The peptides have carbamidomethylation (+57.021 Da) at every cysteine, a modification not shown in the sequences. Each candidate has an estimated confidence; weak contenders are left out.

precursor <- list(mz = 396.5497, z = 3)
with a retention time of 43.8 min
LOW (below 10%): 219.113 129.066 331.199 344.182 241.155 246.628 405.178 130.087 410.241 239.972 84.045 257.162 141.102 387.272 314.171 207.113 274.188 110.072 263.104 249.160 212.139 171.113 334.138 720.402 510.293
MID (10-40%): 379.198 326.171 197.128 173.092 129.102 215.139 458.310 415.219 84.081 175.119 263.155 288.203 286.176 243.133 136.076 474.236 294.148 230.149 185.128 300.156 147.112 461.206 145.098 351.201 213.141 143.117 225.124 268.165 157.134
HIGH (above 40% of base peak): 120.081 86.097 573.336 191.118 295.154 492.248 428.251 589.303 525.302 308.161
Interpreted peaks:
ion	m/z
imm(L/I)	86.097
y5^2+	295.154
y4	492.248
y4-CH4SO	428.251
y5	589.303
y5-CH4SO	525.302
b3-H2O	326.171
y1-H2O	129.102
a2	215.139
b4	415.219
imm(K-NH3)	84.081
y5-CH4SO^2+	263.155
internal ITA	286.176
b2	243.133
y4-H2O	474.236
y2	294.148
y2-CH4SO	230.149
y1	147.112
b2-H2O	225.124
internal ITA-H2O	268.165
y3-CH4SO	331.199
b3	344.182
y4^2+	246.628
y1-NH3	130.087
imm(E-H2O)	84.045
b5-H2O	510.293
Putative peptide: EITALAPPTM[+15.9949]K
Certainty: almost certain
Modified residues: oxidation on M10 | Elemental formula: C52H90N12O17S | Explained intensity: 48% | Backbone bonds with an ion: 7 of 10 | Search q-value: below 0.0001 | Precursor neutral mass: 1186.627 Da | Residues the ladder does not order: E1-I2, L5-A6, P8-T9

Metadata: The sample analysed here came from Dreissena polymorpha. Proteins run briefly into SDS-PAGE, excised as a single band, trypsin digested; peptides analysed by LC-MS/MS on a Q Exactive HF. Digestion of the proteins employed trypsin.